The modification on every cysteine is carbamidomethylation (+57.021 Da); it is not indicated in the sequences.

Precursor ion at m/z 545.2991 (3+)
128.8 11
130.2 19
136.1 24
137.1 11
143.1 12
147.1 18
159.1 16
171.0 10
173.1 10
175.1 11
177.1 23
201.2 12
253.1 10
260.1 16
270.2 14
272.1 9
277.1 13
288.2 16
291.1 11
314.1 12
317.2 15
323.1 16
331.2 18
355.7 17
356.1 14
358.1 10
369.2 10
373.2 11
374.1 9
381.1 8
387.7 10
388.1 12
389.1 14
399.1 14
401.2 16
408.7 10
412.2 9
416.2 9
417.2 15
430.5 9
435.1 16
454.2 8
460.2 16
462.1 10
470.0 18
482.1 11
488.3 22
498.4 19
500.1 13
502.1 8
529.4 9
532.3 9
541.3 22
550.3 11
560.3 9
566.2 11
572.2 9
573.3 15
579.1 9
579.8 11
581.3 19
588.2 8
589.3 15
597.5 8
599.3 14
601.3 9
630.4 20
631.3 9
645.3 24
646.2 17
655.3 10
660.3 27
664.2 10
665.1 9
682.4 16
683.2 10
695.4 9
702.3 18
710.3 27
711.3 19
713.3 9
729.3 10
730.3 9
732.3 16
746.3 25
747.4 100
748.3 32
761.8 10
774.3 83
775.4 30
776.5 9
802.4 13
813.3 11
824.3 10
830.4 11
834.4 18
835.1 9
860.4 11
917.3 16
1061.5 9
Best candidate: LRVEM(+15.99)ELSSIEAIK 99%
Backbone bonds with an ion: 11 of 13
Protein: Transcriptional regulator, LysR family (Tery_2009, Q113R7)
Protein positions: 226-239
Organism: Trichodesmium erythraeum
Observed mass: 1632.875 Da
Peak assignments: 147.1 [y1]; 260.1 [y2]; 331.2 [y3]; 460.2 [y4]; 573.3 [y5]; 660.3 [y6]; 747.4 [y7]; 860.4 [y8]; 270.2 [b2]; 369.2 [b3]; 645.3 [b5]; 323.1 [b5++]; 774.3 [b6]; 387.7 [b6++]; 1061.5 [b9]; 253.1 [b2-NH3]; 748.3 [y7 13C]; 775.4 [b6 13C]

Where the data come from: The sample was obtained from Trichodesmium erythraeum IMS101. The sample: strain: IMS101. The proteins underwent trypsin digestion. For these measurements the instrument was Orbitrap Fusion. Fragment m/z values are accurate only to about 0.5.